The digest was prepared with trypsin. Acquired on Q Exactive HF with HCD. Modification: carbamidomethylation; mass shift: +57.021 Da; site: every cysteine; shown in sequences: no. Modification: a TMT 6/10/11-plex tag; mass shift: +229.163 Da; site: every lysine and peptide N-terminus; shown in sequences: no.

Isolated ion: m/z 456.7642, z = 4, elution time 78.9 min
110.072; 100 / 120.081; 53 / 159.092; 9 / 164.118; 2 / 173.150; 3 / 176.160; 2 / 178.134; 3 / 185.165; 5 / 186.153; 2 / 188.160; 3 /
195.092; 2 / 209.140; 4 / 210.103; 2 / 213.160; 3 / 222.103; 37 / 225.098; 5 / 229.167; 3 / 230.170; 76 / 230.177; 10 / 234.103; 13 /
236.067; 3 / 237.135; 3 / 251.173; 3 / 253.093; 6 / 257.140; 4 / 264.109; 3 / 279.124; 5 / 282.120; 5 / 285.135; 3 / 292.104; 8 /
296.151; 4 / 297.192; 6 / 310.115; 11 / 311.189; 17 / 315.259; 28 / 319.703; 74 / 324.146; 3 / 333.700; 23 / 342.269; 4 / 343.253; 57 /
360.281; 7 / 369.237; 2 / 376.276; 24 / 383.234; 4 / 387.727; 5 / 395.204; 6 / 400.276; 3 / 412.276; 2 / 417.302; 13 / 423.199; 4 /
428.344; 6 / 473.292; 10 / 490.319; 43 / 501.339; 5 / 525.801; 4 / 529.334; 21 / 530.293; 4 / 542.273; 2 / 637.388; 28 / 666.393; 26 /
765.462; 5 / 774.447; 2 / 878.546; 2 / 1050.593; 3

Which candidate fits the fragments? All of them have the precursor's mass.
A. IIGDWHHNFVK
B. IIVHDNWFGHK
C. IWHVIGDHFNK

It is C, IWHVIGDHFNK. Match counts for b and y ions: 2 for A, 2 for B and 15 for C.

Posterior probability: 99%
Identified fragments: 110.072 H immonium | 230.170 intact tag | 343.253 b1 | 120.081 F immonium | 490.319 y2 | 637.388 y3 | 315.259 a1 | 666.393 b3 | 376.276 y1 | 333.700 b3^2+ | 529.334 b2 | 310.115 internal GDH | 473.292 y2-17 | 159.092 W immonium | 253.093 internal DH | 765.462 b4 | 225.098 internal DH-28 | 185.165 internal VI-28 | 387.727 y4^2+ | 501.339 a2 | 257.140 internal HF-28 | 423.199 internal IGDH | 296.151 internal WH-28 | 530.293 y7^2+ | 383.234 b4^2+ | 209.140 internal HV-28 | 525.801 b7^2+ | 285.135 internal HF | 1050.593 b7 | 324.146 internal WH | 237.135 internal HV | 213.160 internal VI | 878.546 b5 | 774.447 y4